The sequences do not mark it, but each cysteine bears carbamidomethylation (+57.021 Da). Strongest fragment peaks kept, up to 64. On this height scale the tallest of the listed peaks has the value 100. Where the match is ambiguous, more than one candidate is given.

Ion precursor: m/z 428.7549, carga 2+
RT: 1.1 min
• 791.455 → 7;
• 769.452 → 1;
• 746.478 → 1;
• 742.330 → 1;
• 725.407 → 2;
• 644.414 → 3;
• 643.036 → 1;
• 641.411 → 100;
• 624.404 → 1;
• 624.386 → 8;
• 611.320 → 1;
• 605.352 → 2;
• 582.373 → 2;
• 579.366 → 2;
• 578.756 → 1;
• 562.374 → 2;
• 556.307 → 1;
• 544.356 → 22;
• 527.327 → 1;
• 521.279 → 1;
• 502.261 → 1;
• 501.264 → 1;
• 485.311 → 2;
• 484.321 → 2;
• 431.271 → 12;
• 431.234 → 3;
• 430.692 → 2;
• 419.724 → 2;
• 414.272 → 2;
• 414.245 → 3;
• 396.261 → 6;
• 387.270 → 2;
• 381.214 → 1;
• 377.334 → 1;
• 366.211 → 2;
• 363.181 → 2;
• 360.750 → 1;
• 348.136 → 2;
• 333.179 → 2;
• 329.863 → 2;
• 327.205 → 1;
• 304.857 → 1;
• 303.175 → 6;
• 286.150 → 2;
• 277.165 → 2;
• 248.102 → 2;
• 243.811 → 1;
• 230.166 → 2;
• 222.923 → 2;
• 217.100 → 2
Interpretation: SQPLKGAR
Match confidence: 99%
Modifications: none; Formula: C36H65N13O11; Precursor mass error: +3.0 ppm; Backbone bonds with an ion: 4 of 7; Organism: Brucella abortus; Neutral mass: 855.495 Da
Fragment assignments:
  641.411 y6
  544.356 y5
  431.271 y4
  624.386 y6-NH3
  303.175 y3
  396.261 internal-PLKG
  414.245 y4-NH3
  286.150 y3-NH3
  333.179 b7-NH3^2
  527.327 y5-NH3

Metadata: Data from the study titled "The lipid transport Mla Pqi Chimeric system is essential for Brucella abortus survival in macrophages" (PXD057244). Organism: Brucella abortus. Sample conditions: material: cell lysate; extract: Strep-tag affinity pull-down of MpcA (MagStrep XT beads). Proteins were cut into peptides with trypsin. Instrument for these spectra: timsTOF Pro.